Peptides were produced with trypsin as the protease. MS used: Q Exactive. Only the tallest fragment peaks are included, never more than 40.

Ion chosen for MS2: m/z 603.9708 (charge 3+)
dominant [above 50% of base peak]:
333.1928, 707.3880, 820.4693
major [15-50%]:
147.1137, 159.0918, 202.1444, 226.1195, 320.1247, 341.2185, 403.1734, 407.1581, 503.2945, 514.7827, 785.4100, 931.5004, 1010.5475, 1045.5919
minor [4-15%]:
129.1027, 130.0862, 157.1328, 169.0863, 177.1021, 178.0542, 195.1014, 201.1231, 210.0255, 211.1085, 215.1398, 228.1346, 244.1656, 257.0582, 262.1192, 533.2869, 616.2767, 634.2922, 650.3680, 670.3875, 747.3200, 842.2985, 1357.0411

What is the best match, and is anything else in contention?
  LNSGFDMPQIGFGLWK, probability 0.99

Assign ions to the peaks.
y1-H2O (129.1027), y1-NH3 (130.0862), y1 (147.1137), immonium W (159.0918), b2-NH3 (211.1085), internal-PQ (226.1195), b2 (228.1346), internal-GFG (262.1192), internal-GFD (320.1247), y2 (333.1928), internal-SGFD (407.1581), y4 (503.2945), y9-NH3²⁺ (514.7827), b6-H2O (616.2767), b6 (634.2922), y5 (650.3680), y6 (707.3880), b7-H2O (747.3200), y7 (820.4693), y8-NH3 (931.5004), y9 (1045.5919)

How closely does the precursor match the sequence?
Theoretical m/z 603.9713; mass error -0.8 ppm.

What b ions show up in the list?
b2 and b6.

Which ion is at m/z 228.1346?
The identity of the m/z 228.1346 peak is b2: the first 2 residues (LN), charge 1+.

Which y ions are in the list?
y1, y2, y4, y5, y6, y7 and y9.